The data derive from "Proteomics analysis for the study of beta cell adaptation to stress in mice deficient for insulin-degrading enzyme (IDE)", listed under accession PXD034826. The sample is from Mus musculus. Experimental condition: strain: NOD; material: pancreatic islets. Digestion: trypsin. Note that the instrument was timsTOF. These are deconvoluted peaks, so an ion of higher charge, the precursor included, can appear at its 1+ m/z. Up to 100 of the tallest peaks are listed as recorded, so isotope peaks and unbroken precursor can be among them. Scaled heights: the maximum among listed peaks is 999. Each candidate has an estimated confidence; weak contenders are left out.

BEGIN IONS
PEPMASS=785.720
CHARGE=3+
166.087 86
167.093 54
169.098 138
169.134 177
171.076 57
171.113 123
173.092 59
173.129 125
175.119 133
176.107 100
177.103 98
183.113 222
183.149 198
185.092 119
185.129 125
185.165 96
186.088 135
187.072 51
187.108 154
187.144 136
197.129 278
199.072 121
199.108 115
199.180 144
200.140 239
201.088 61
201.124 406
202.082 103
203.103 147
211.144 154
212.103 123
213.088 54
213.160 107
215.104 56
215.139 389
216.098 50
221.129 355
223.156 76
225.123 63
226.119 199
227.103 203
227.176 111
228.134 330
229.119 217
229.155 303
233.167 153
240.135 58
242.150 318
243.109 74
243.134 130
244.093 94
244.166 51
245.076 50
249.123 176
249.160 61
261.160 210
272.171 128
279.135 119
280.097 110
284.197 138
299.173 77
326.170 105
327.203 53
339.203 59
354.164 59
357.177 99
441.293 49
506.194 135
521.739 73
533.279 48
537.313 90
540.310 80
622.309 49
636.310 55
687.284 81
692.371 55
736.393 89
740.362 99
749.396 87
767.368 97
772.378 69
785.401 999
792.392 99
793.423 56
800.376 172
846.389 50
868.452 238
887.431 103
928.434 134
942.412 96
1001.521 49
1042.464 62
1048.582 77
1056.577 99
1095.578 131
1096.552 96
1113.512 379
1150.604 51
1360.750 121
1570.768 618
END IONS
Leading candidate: SNAHYNLQNAFNLAEQHLGLT - very likely
Modified residues: none
Chemical formula: C103H155N31O33
Monoisotopic mass: 2354.1404 Da
Share of listed intensity explained: 15%
Species: Mus musculus
Neutral mass: 2354.138 Da
Termini: one end was not made by the enzyme
Residues whose order the peaks leave open: S1-N2, A3-N6, N12-L13, A14-Q16, H17-T21
Fragment assignments: 202.08: b2 | 215.14: y2-H2O | 326.17: y6-NH3++ | 521.74: b9++ | 540.31: y5 | 687.28: b6 | 772.38: a7 | 800.38: b7 | 868.45: y8 | 928.43: b8 | 1042.46: b9 | 1095.58: y10 | 1113.51: b10